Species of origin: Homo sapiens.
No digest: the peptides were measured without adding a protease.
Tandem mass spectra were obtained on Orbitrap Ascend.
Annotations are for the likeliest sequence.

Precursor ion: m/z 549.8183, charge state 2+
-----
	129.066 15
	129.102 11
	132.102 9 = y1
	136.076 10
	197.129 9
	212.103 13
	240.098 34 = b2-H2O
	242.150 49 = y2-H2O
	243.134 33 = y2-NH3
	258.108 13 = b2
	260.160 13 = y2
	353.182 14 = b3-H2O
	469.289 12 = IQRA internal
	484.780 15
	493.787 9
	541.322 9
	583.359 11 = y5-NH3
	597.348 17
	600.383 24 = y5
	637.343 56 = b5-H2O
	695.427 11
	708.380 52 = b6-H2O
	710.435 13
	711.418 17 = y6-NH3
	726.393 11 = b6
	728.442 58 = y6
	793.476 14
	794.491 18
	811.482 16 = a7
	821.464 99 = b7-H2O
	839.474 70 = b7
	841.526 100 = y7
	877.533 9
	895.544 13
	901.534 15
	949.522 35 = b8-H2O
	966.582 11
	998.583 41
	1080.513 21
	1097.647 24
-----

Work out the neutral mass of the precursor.
Subtract 1.00728 from the m/z and multiply the result by 2: 1097.622 Da.

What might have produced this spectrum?
EQIQRALQL
How sure: 0.99
Alternative assignments: none found

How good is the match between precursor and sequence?
The expected m/z is 549.8169, making the error +2.5 ppm.

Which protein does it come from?
Ezrin (EZR, P15311), residues 367 to 375.

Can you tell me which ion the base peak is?
m/z 841.526, ion y7, the last 7 residues (IQRALQL), charge 1+.